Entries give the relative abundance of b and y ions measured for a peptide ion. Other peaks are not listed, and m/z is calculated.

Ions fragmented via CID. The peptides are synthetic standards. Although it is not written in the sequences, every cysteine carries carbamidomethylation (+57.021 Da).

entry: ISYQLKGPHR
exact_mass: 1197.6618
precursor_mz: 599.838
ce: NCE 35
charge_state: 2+
mass: [175.119,201.123,312.178,354.219,364.187,367.216,409.231,418.248,444.253,466.252,492.245,499.780,543.296,594.347,605.329,707.431,733.424,790.446,835.490,887.499,998.553,1024.557,1085.585]
intensity: [88,27,45,45,23,10,248,38,27,999,260,941,366,320,73,256,65,84,148,12,103,163,15]
annotation: ["y1","b2","y2","y6(2+)","b3","b6(2+)","y3","y7(2+)","b8(2+)","y4","b4","y8(2+)","y9(2+)","y5","b5","y6","b6","b7","y7","b8","y8","b9","y9"]

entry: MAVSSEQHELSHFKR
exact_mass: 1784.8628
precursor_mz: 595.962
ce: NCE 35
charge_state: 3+
mass: [175.119,203.085,294.174,302.153,303.214,389.185,394.232,435.692,450.282,458.754,476.217,527.283,556.756,587.341,591.312,600.272,605.260,655.834,668.801,674.373,699.350,733.319,742.335,742.866,787.457,792.400,806.383,827.918,870.377,916.500,999.420,1053.559,1112.504,1199.536,1310.660]
intensity: [59,107,14,74,19,21,27,10,24,31,12,39,20,498,2,1,9,90,18,23,207,37,51,811,23,999,39,456,7,9,10,2,2,3,3]
annotation: ["y1","b2","y4(2+)","b3","y2","b4","y6(2+)","b8(2+)","y3","y7(2+)","b5","y8(2+)","b10(2+)","y4","y9(2+)","b11(2+)","b6","y10(2+)","b12(2+)","y5","y11(2+)","b7","b13(2+)","y12(2+)","y6","y13(2+)","b14(2+)","y14(2+)","b8","y7","b9","y8","b10","b11","y10"]

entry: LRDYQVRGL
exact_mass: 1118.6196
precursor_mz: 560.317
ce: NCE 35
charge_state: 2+
mass: [189.123,270.192,338.674,345.224,368.211,385.219,388.208,444.293,466.259,494.770,503.775,548.283,572.352,676.341,735.415,775.410,850.442,931.511,988.532,1006.543]
intensity: [15,57,10,37,31,171,2,60,275,51,999,24,33,99,243,95,221,1,1,1]
annotation: ["y2","b2","b5(2+)","y3","y6(2+)","b3","b6(2+)","y4","b7(2+)","b8(2+)","y8(2+)","b4","y5","b5","y6","b6","y7","b7","b8","y8"]

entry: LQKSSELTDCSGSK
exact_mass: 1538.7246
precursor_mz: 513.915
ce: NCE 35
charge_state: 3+
mass: [234.145,242.150,269.618,272.658,291.166,327.132,337.179,370.245,377.655,378.198,393.721,434.197,444.245,457.277,498.719,501.759,538.229,542.235,544.309,581.774,585.751,649.798,653.256,673.352,697.317,713.828,754.304,786.436,867.388,887.483,996.430,1002.510,1083.462,1170.494]
intensity: [16,172,30,13,38,96,62,75,586,586,333,198,273,15,38,640,254,10,19,36,8,999,726,240,34,252,817,220,69,38,3,5,2,2]
annotation: ["y2","b2","y5(2+)","b5(2+)","y3","y6(2+)","b6(2+)","b3","y7(2+)","y4","b7(2+)","y8(2+)","b8(2+)","b4","y9(2+)","b9(2+)","y5","y10(2+)","b5","b10(2+)","y11(2+)","y12(2+)","y6","b6","b13(2+)","y13(2+)","y7","b7","y8","b8","y9","b9","y10","y11"]

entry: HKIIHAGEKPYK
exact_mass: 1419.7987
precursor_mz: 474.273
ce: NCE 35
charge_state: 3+
mass: [147.113,190.126,204.118,266.161,268.166,310.176,315.198,350.716,361.198,379.227,379.245,396.716,407.229,443.748,465.246,492.329,507.796,521.788,535.324,556.322,578.330,629.388,637.854,642.377,664.366,700.425,721.388,757.447,792.425,886.489,1014.584]
intensity: [40,17,12,181,20,44,423,301,304,113,113,485,171,275,999,295,138,69,132,124,329,241,456,233,64,24,149,14,209,7,13]
annotation: ["y1","b3(2+)","y3(2+)","b2","y4(2+)","y2","b5(2+)","b6(2+)","y6(2+)","b7(2+)","b3","y7(2+)","y3","b8(2+)","y8(2+)","b4","b9(2+)","y9(2+)","y4","b10(2+)","y10(2+)","b5","b11(2+)","y11(2+)","y5","b6","y6","b7","y7","b8","b9"]

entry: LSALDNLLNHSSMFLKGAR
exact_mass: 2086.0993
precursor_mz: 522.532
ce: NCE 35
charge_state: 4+
mass: [175.119,201.123,216.140,231.147,246.156,272.160,274.827,303.178,332.848,346.216,378.534,385.245,416.549,431.272,454.243,455.252,491.938,498.768,500.271,529.952,544.357,567.298,568.295,589.812,605.989,614.314,624.319,633.328,638.336,658.679,680.861,691.425,698.848,727.398,737.403,772.382,794.425,822.465,828.924,840.483,851.938,892.972,908.480,909.497,1178.616]
intensity: [4,103,1,1,6,23,1,9,1,5,7,15,21,8,21,13,20,14,27,58,9,19,434,2,336,8,73,4,4,999,40,4,5,22,7,3,12,4,2,1,27,2,8,2,1]
annotation: ["y1","b2","y4(2+)","y6(3+)","y2","b3","y7(3+)","y3","y9(3+)","y6(2+)","y10(3+)","b4","y11(3+)","y4","y12(3+)","y8(2+)","y13(3+)","y9(2+)","b5","y14(3+)","y5","y10(2+)","y15(3+)","b11(2+)","y16(3+)","b6","y11(2+)","b12(2+)","b18(3+)","y18(3+)","y12(2+)","y6","b13(2+)","b7","y13(2+)","b14(2+)","y14(2+)","y7","b15(2+)","b8","y15(2+)","b16(2+)","y16(2+)","y8","b11"]

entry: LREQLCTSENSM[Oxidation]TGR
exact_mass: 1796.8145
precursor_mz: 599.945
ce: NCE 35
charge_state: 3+
mass: [175.119,200.121,232.140,240.615,264.150,270.192,284.131,320.692,333.188,341.153,399.235,400.708,405.674,449.190,451.232,480.223,494.748,499.714,527.294,559.269,567.255,579.729,616.290,636.271,640.378,659.806,681.298,733.324,764.822,783.848,800.408,810.341,812.359,842.872,897.373,901.456,988.488,998.421,1117.531,1158.451,1231.574,1318.606]
intensity: [17,15,118,15,10,88,49,59,307,154,45,289,240,133,294,302,437,272,214,740,638,420,311,93,398,243,999,321,75,219,360,454,94,8,350,221,130,267,112,31,32,4]
annotation: ["y1","b3(2+)","y2","y4(2+)","b4(2+)","b2","y5(2+)","b5(2+)","y3","y6(2+)","b3","b6(2+)","y7(2+)","y8(2+)","b7(2+)","y4","b8(2+)","y9(2+)","b4","b9(2+)","y5","y10(2+)","b10(2+)","y11(2+)","b5","b11(2+)","y6","b12(2+)","y13(2+)","b13(2+)","b6","y7","b14(2+)","y14(2+)","y8","b7","b8","y9","b9","y10","b10","b11"]